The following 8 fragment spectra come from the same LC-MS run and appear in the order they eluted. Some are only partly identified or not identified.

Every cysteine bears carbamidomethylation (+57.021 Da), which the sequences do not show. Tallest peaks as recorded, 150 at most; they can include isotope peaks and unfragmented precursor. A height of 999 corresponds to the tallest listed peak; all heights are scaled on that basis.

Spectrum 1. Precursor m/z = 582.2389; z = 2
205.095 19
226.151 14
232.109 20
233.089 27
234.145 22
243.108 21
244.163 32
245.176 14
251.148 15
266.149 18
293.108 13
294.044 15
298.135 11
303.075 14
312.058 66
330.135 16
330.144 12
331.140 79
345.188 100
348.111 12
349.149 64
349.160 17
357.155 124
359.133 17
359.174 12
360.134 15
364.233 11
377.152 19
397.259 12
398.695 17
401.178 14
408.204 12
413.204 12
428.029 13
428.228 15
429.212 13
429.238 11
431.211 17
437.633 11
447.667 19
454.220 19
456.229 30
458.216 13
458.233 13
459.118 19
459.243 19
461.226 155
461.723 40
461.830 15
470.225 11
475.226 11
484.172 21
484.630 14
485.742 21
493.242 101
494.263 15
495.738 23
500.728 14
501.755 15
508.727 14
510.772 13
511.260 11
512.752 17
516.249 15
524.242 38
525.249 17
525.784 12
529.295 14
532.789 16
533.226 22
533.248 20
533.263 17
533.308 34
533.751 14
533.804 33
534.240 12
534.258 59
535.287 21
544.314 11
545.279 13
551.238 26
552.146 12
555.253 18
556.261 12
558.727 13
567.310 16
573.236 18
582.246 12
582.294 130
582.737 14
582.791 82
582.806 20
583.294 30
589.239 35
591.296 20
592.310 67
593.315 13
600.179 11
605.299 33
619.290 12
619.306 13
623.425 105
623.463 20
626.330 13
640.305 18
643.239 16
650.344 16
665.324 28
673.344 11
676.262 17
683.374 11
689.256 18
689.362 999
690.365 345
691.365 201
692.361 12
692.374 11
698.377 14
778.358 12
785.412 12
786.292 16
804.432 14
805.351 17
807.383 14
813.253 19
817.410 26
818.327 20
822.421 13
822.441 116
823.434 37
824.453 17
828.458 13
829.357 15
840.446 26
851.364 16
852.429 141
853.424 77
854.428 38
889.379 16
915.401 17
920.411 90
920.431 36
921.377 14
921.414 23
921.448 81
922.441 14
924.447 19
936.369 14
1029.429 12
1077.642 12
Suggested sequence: GSS(+79.97)YPVCVSK
Estimated probability: 95%
Molecular formula: C46H75N12O19PS | Precursor error: -8.4 ppm
Fragment matches: 234.145: y2, 294.044: b3-H2O, 312.058: b3, 345.188: y6++, 359.174: int. VCV, 456.229: int. PVCV, 461.226: y8-H3PO4++, 461.723: y8-H3PO4++ iso1, 475.226: y4-H2O, 493.242: y4, 533.248: p-H3PO4++, 533.751: p-H3PO4++ iso1, 573.236: p-H2O++, 582.246: p++, 592.310: y5, 593.315: y5 iso1, 689.362: y6, 690.365: y6 iso1, 691.365: y6 iso2, 692.374: y6 iso3, 813.253: b7-H2O, 852.429: y7, 921.448: y8-H3PO4

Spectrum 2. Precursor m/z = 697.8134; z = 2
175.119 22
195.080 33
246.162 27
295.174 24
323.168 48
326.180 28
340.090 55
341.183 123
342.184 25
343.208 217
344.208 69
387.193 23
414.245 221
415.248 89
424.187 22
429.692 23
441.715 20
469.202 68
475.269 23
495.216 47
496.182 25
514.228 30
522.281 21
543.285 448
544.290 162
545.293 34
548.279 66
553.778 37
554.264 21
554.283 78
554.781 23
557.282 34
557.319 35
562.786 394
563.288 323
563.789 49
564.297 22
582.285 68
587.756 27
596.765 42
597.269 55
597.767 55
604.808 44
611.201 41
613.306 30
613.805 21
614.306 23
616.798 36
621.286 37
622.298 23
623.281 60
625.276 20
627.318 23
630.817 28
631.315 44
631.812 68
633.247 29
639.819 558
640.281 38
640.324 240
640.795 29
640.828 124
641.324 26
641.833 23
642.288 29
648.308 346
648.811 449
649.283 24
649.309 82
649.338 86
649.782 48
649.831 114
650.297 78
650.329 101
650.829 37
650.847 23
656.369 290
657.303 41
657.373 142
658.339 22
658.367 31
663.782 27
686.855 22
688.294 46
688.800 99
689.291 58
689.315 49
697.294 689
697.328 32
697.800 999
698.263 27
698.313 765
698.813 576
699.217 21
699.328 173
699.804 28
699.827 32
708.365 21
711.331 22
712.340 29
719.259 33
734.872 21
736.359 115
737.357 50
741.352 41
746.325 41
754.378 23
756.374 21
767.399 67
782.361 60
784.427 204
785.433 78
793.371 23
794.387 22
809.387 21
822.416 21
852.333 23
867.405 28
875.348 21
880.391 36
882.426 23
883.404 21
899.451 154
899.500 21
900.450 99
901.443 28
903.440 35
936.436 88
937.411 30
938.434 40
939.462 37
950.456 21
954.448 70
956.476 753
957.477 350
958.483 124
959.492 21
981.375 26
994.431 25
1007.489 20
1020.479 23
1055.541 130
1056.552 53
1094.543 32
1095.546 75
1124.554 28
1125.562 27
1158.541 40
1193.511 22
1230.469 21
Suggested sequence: ATS(+79.97)VGDQLEAPAR
Estimated probability: 90%
Alternatives: AT(+79.97)SVGDQLEAPAR [5%]
Molecular formula: C54H92N17O24P | Precursor error: -8.3 ppm
Fragment matches for the first candidate: 175.119: y1, 326.180: y3-NH3, 340.090: b3, 341.183: b4-H3PO4, 342.184: b4-H3PO4 iso1, 343.208: y3, 344.208: y3 iso1, 414.245: y4, 415.248: y4 iso1, 441.715: y8-NH3++, 496.182: b5, 543.285: y5, 544.290: y5 iso1, 545.293: y5 iso2, 562.786: y11-H3PO4++, 563.288: y11-H3PO4++ iso1, 563.789: y11-H3PO4++ iso2, 611.201: b6, 613.306: y12-H3PO4++, 613.805: y12-H3PO4++ iso1, 614.306: y12-H3PO4++ iso2, 656.369: y6, 657.373: y6 iso1, 688.800: p-H2O++, 689.315: p-NH3++, 754.378: b8-H3PO4, 767.399: y7-NH3, 784.427: y7, 785.433: y7 iso1, 852.333: b8, 882.426: y8-NH3, 883.404: b9-H3PO4, 899.451: y8, 900.450: y8 iso1, 939.462: y9-NH3, 954.448: b10-H3PO4, 956.476: y9, 957.477: y9 iso1, 958.483: y9 iso2, 959.492: y9 iso3, 981.375: b9, 1055.541: y10, 1056.552: y10 iso1, 1124.554: y11-H3PO4, 1125.562: y11-H3PO4 iso1

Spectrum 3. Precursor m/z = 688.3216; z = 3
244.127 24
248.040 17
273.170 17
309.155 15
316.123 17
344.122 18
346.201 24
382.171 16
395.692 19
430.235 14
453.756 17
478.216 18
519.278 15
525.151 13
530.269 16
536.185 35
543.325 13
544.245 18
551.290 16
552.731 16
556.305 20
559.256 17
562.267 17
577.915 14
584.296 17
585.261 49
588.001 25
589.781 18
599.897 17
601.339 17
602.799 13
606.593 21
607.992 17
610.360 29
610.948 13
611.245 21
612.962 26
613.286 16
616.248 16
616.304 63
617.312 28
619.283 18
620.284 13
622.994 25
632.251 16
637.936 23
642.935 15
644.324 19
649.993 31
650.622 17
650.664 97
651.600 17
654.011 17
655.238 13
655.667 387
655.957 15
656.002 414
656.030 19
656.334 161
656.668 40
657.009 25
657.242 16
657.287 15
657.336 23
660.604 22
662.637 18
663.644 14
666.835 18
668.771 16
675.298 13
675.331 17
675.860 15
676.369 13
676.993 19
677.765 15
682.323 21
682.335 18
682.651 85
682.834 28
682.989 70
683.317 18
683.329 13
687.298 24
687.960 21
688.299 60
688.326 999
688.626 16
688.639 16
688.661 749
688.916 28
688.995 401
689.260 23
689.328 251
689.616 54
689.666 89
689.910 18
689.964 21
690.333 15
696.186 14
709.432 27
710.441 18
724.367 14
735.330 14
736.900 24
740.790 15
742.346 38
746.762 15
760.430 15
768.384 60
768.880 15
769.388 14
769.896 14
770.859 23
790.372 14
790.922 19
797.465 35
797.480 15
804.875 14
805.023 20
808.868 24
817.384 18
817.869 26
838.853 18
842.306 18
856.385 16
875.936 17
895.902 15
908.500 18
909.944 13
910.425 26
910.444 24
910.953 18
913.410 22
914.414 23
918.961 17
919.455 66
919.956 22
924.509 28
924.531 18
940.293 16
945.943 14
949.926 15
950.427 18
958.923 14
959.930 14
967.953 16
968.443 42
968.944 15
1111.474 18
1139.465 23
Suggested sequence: KDSVWGS(+79.97)GGGQQSVNHLVK
Estimated probability: 80%
Alternatives: KDSVWGSGGGQQS(+79.97)VNHLVK [15%]
Fragment matches for the first candidate: 244.127: b2, 430.235: b4, 453.756: y8-H2O++, 585.261: b12-H3PO4++, 610.360: y5, 616.304: b5, 617.312: b5 iso1, 655.667: p-H3PO4+++, 656.002: p-H3PO4+++ iso1, 656.334: p-H3PO4+++ iso2, 656.668: p-H3PO4+++ iso3, 668.771: b13-H2O++, 677.765: b13++, 682.323: p-H2O+++, 682.651: p-NH3+++, 682.989: p-NH3+++ iso1, 683.329: p-NH3+++ iso2, 688.326: p+++, 688.661: p+++ iso1, 688.995: p+++ iso2, 689.328: p+++ iso3, 709.432: y6, 710.441: y6 iso1, 735.330: b15-H3PO4++, 742.346: b7-H3PO4, 768.384: y15-H3PO4++, 768.880: y15-H3PO4++ iso1, 769.388: y15-H3PO4++ iso2, 769.896: y15-H3PO4++ iso3, 808.868: y15-NH3++, 817.384: y15++, 856.385: b9-H3PO4, 909.944: b18-H3PO4++, 910.425: y17++, 910.444: b18-H3PO4++ iso1, 910.953: b18-H3PO4++ iso2, 913.410: b10-H3PO4, 914.414: b10-H3PO4 iso1, 918.961: y18-H3PO4++, 924.531: y8, 949.926: b18-H2O++, 950.427: b18-H2O++ iso1, 958.923: b18++, 967.953: y18++, 1139.465: b11

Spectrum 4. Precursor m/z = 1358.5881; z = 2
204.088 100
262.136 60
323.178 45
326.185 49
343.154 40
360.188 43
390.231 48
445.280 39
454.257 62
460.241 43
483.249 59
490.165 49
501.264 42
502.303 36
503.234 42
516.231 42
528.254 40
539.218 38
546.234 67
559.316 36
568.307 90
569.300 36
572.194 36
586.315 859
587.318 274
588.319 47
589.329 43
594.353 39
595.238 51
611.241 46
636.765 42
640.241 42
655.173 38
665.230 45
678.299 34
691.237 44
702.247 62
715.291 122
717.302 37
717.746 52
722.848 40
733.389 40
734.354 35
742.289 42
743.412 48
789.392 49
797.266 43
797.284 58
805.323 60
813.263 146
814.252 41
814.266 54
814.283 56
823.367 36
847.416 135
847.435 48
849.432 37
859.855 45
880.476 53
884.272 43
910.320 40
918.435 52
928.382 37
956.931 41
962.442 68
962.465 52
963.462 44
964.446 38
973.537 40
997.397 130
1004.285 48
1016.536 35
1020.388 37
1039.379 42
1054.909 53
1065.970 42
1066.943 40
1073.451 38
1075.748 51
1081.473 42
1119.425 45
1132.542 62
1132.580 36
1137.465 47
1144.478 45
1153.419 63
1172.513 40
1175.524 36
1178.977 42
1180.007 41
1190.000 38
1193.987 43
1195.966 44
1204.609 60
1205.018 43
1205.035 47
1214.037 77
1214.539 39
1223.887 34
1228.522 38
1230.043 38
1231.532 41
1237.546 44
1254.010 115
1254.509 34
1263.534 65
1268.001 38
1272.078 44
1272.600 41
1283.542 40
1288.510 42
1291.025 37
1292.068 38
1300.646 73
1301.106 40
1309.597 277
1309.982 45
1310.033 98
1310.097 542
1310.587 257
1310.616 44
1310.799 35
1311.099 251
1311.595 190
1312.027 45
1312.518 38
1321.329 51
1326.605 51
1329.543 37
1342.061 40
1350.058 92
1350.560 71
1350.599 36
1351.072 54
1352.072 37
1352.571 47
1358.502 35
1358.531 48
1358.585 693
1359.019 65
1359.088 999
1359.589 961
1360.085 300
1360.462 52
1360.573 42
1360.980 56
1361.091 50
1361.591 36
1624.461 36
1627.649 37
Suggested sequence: S(+79.97)SAEDRSPENTGSSVAVDNFPQVDK
Estimated probability: 50%
Alternatives: SSAEDRS(+79.97)PENTGSSVAVDNFPQVDK [25%]; SS(+79.97)AEDRSPENTGSSVAVDNFPQVDK [15%]
Fragment matches for the first candidate: 262.136: y2, 568.307: y5-H2O, 569.300: y5-NH3, 586.315: y5, 587.318: y5 iso1, 588.319: y5 iso2, 691.237: b13-NH3++, 715.291: b7-H3PO4, 722.848: y14-H2O++, 733.389: y6, 813.263: b7, 814.266: b7 iso1, 847.435: y7, 910.320: b8, 962.465: y8, 963.462: y8 iso1, 1039.379: b9, 1132.542: y10, 1153.419: b10, 1300.646: y12-H2O, 1309.597: p-H3PO4++, 1310.097: p-H3PO4++ iso1, 1310.587: p-H3PO4++ iso2, 1311.099: p-H3PO4++ iso3, 1350.058: p-NH3++, 1350.560: p-NH3++ iso1, 1351.072: p-NH3++ iso2, 1358.585: p++, 1359.088: p++ iso1, 1359.589: p++ iso2, 1360.085: p++ iso3

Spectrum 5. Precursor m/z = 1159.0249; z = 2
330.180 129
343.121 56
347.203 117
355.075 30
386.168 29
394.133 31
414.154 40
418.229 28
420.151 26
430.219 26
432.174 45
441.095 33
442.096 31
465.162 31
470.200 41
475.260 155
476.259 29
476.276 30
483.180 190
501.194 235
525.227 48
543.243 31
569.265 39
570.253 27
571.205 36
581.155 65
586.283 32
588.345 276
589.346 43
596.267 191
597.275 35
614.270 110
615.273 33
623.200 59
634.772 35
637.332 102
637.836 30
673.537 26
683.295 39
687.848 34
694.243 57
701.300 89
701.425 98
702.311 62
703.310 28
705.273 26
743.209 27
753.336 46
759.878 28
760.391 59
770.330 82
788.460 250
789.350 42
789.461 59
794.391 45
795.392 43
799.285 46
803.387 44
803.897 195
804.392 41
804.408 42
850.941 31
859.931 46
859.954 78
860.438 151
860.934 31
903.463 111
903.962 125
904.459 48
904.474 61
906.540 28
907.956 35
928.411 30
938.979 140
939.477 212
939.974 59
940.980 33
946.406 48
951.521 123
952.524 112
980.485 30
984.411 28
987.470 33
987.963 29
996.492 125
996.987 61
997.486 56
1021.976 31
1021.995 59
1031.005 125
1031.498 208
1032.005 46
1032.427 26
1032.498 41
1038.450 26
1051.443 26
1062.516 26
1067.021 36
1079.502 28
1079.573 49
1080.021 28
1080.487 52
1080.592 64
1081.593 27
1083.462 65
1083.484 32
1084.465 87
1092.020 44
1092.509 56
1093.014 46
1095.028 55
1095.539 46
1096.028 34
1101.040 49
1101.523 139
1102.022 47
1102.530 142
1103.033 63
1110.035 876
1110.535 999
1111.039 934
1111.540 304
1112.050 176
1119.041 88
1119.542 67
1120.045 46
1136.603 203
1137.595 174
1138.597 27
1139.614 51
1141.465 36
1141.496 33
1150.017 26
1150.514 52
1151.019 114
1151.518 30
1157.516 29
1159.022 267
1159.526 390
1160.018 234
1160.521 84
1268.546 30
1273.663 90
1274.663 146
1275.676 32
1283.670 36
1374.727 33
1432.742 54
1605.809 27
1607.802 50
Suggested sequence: SAS(+79.97)DASISSGTHGQYSILQTAR
Estimated probability: 90%
Alternatives: S(+79.97)ASDASISSGTHGQYSILQTAR [5%]
Molecular formula: C92H150N29O39P | Precursor error: -1.3 ppm
Fragment matches for the first candidate: 330.180: y3-NH3, 343.121: b4-H3PO4, 347.203: y3, 414.154: b5-H3PO4, 441.095: b4, 475.260: y4, 476.259: y4 iso1, 501.194: b6-H3PO4, 581.155: b6-H2O, 588.345: y5, 589.346: y5 iso1, 614.270: b7-H3PO4, 615.273: b7-H3PO4 iso1, 634.772: b14-H3PO4++, 637.332: y11++, 637.836: y11++ iso1, 687.848: y12++, 694.243: b7-H2O, 701.300: b8-H3PO4, 701.425: y6, 759.878: y14++, 788.460: y7, 789.461: y7 iso1, 794.391: y15-H2O++, 799.285: b8, 803.387: y15++, 850.941: y16-H2O++, 859.954: y16++, 903.463: y17++, 903.962: y17++ iso1, 904.459: y17++ iso2, 938.979: y18++, 939.477: y18++ iso1, 939.974: y18++ iso2, 946.406: b11-H3PO4, 951.521: y8, 952.524: y8 iso1, 987.470: b20-H3PO4++, 987.963: b20-H3PO4++ iso1, 996.492: y19++, 996.987: y19++ iso1, 997.486: y19++ iso2, 1031.005: y20-H3PO4++, 1031.498: y20-H3PO4++ iso1, 1032.005: y20-H3PO4++ iso2, 1032.498: y20-H3PO4++ iso3, 1079.573: y9, 1083.462: b12-H3PO4, 1084.465: b12-H3PO4 iso1, 1110.035: p-H3PO4++, 1110.535: p-H3PO4++ iso1, 1111.039: p-H3PO4++ iso2, 1111.540: p-H3PO4++ iso3, 1136.603: y10, 1150.017: p-H2O++, 1150.514: p-NH3++, 1151.019: p-NH3++ iso1, 1151.518: p-NH3++ iso2, 1159.022: p++, 1159.526: p++ iso1, 1160.018: p++ iso2, 1160.521: p++ iso3, 1268.546: b14-H3PO4, 1273.663: y11, 1374.727: y12, 1605.809: y15

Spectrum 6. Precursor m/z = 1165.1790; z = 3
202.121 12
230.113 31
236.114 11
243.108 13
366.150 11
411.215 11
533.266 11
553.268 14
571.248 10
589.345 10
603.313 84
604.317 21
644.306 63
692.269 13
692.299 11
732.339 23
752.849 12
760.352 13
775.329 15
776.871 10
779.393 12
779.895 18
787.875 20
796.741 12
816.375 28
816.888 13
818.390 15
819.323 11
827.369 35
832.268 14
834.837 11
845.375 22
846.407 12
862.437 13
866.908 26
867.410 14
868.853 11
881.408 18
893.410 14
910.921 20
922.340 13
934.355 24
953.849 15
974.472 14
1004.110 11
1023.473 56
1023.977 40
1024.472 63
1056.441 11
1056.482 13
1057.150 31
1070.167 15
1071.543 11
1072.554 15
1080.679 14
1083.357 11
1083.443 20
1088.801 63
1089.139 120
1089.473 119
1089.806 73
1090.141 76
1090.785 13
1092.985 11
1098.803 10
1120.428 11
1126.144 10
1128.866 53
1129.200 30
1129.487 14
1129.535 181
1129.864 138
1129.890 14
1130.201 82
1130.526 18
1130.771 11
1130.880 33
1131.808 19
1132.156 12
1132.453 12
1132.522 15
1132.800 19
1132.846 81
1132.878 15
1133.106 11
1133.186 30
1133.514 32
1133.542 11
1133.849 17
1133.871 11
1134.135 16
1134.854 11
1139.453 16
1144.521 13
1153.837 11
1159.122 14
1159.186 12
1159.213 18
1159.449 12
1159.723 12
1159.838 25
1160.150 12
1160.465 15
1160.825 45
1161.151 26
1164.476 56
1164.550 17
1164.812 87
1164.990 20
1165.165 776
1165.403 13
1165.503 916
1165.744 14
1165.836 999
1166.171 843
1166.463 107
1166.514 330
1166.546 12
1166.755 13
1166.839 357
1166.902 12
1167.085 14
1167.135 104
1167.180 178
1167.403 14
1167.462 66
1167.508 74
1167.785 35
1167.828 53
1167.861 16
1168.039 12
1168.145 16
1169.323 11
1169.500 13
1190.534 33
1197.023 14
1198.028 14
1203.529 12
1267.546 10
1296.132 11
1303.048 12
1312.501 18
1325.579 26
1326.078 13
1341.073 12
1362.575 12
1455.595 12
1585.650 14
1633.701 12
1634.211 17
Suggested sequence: TQPSMVSNPGSCSDPQPS(+79.97)PEMKPHSYLDAIR
Estimated probability: 55%
Fragment matches: 202.121: a2, 230.113: b2, 644.306: b6, 827.369: b8-H2O, 845.375: b8, 910.921: y15++, 974.472: y17-H3PO4++, 1023.473: y17++, 1023.977: y17++ iso1, 1024.472: y17++ iso2, 1071.543: y9, 1088.801: y29+++, 1089.139: y29+++ iso1, 1089.473: y29+++ iso2, 1089.806: y29+++ iso3, 1132.522: p-H3PO4+++, 1159.186: p-H2O+++, 1267.546: y22-H2O++

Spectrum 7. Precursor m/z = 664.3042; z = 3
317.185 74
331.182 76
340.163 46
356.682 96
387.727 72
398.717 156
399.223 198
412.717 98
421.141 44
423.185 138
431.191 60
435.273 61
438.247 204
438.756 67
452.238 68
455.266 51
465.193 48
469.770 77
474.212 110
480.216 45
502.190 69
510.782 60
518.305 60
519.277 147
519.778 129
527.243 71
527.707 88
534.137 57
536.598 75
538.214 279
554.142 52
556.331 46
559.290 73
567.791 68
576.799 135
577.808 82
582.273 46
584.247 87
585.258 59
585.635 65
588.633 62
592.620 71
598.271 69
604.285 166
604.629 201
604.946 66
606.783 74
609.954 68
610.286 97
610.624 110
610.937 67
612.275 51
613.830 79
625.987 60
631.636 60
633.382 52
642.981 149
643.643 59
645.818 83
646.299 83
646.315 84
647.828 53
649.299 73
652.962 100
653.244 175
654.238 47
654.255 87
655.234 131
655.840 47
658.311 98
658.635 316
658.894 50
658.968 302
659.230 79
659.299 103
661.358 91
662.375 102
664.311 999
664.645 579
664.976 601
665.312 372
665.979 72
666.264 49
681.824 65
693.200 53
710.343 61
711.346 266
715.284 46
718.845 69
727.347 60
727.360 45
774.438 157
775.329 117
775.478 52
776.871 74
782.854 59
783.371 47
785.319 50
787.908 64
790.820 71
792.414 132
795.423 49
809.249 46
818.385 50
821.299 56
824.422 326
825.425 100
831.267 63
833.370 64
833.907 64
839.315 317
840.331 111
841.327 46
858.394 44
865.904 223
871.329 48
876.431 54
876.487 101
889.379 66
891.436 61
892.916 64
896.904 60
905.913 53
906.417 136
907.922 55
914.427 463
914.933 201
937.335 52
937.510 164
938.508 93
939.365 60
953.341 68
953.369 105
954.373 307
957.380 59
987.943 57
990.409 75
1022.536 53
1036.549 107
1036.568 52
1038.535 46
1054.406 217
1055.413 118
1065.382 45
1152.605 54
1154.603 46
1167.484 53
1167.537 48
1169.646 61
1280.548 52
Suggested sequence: YYQQLKLEGPGEQET(+79.97)K
Estimated probability: 55%
Fragment matches: 412.717: b6++, 527.707: y9++, 584.247: y10++, 609.954: y15+++, 610.286: y15+++ iso1, 610.624: y15+++ iso2, 658.311: p-H2O+++, 658.635: p-NH3+++, 658.968: p-NH3+++ iso1, 659.299: p-NH3+++ iso2, 664.311: p+++, 664.645: p+++ iso1, 664.976: p+++ iso2, 665.312: p+++ iso3, 824.422: b6, 825.425: b6 iso1, 905.913: y15-NH3++, 914.427: y15++, 914.933: y15++ iso1, 937.510: b7, 938.508: b7 iso1, 1054.406: y9, 1055.413: y9 iso1, 1167.484: y10

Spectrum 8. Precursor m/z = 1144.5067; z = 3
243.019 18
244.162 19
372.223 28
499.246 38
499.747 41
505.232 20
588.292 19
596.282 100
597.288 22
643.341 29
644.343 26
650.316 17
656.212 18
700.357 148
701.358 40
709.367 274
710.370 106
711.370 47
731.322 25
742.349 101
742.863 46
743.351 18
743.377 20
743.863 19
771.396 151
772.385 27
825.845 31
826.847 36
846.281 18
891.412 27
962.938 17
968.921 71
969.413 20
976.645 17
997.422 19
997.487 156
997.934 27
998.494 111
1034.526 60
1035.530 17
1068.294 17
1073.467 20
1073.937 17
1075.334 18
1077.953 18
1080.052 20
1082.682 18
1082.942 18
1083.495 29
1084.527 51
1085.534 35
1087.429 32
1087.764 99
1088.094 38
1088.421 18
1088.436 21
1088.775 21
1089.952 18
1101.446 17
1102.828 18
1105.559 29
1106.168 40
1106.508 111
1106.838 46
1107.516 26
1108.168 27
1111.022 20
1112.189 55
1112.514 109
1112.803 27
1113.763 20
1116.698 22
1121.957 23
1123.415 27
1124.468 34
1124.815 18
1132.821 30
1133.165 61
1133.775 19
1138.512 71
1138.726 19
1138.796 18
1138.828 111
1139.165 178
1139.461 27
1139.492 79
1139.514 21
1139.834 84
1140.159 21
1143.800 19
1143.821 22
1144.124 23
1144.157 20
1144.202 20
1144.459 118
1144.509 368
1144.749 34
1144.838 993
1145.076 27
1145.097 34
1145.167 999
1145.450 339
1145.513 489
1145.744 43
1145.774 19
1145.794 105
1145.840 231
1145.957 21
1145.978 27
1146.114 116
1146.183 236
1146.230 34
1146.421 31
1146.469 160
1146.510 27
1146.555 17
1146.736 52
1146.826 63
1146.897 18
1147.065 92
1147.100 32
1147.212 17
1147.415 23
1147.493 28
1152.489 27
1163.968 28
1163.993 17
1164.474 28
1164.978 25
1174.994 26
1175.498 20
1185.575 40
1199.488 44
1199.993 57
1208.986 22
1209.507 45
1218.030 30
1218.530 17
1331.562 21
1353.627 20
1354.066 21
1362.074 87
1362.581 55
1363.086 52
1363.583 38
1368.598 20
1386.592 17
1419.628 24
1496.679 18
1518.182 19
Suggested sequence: HLDMVLPEVASSCGPSTS(+79.97)PSNTSPEAGPSSQPK
Estimated probability: 75%
Alternatives: HLDMVLPEVASSCGPS(+79.97)TSPSNTSPEAGPSSQPK [10%]; HLDMVLPEVAS(+79.97)SCGPSTSPSNTSPEAGPSSQPK [5%]
Fragment matches for the first candidate: 244.162: y2, 372.223: y3, 499.246: y10++, 499.747: y10++ iso1, 596.282: b5, 597.288: b5 iso1, 643.341: y6, 650.316: y13++, 700.357: y7, 701.358: y7 iso1, 709.367: b6, 710.370: b6 iso1, 711.370: b6 iso2, 742.349: y15++, 771.396: y8, 825.845: y16++, 891.412: b17++, 997.487: y10, 998.494: y10 iso1, 1034.526: b9, 1035.530: b9 iso1, 1084.527: y11, 1085.534: y11 iso1, 1105.559: b10, 1138.512: p-H2O+++, 1138.828: p-NH3+++, 1139.165: p-NH3+++ iso1, 1139.492: p-NH3+++ iso2, 1139.834: p-NH3+++ iso3, 1144.509: p+++, 1144.838: p+++ iso1, 1145.167: p+++ iso2, 1163.968: y23++, 1164.474: y23++ iso1, 1164.978: y23++ iso2, 1185.575: y12, 1199.488: y24++, 1199.993: y24++ iso1, 1208.986: b23-H2O++, 1209.507: b23-NH3++, 1218.030: b23++, 1218.530: b23++ iso1, 1362.074: y27++, 1362.581: y27++ iso1, 1363.086: y27++ iso2, 1363.583: y27++ iso3, 1386.592: b27-NH3++, 1496.679: b14

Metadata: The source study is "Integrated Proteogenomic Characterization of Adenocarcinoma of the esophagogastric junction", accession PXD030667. The sample analysed here came from Homo sapiens. enzyme=trypsin. Instrument of acquisition: autoflex.